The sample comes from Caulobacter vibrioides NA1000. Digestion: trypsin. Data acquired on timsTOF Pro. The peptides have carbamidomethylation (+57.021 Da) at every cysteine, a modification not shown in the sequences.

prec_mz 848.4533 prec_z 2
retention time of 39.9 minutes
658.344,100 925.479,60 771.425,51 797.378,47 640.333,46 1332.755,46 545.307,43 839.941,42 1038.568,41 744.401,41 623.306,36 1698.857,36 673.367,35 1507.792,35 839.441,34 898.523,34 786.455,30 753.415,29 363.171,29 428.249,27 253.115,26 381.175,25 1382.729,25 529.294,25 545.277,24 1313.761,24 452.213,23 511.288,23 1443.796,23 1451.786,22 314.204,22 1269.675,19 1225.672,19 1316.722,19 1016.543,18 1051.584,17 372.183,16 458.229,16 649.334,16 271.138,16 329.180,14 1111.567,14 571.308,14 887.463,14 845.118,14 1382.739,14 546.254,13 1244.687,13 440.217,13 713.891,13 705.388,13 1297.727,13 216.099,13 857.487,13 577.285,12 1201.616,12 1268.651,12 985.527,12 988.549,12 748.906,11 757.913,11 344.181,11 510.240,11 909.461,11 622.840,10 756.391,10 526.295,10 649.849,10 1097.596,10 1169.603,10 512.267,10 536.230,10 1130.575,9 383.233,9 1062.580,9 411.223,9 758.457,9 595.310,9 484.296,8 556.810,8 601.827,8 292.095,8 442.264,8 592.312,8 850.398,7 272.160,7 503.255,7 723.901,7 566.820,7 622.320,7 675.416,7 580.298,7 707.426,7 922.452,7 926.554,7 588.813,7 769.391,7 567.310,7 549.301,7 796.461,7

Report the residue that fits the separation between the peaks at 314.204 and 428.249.
Gap of 114.045 observed, consistent with residue mass 114.043 for asparagine (N).

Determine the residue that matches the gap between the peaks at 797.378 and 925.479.
gap=128.101; residue=lysine (K); residue mass=128.095

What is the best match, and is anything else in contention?
SLINTEIKPFTAQAY - firm

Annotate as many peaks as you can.
b6 658.344 | y8 925.479 | b7 771.425 | y7 797.378 | b6-H2O 640.333 | p-NH3²⁺ 839.941 | y9 1038.568 | p-H2O²⁺ 839.441 | b7-H2O 753.415 | b4 428.249 | y2 253.115 | y3 381.175 | b5 529.294 | y4 452.213 | b5-H2O 511.288 | b13 1443.796 | b3 314.204 | int. AQA 271.138 | int. INT 329.180 | b11 1244.687 | b13-NH3²⁺ 713.891 | b12-H2O 1297.727 | int. NT 216.099 | y11 1268.651 | b14-H2O²⁺ 748.906 | b14²⁺ 757.913 | int. TEI 344.181 | b11²⁺ 622.840 | b12-NH3²⁺ 649.849 | b5-NH3 512.267 | y5-NH3 536.230 | b4-NH3 411.223 | int. LINT 442.264

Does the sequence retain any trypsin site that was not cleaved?
No missed cleavages.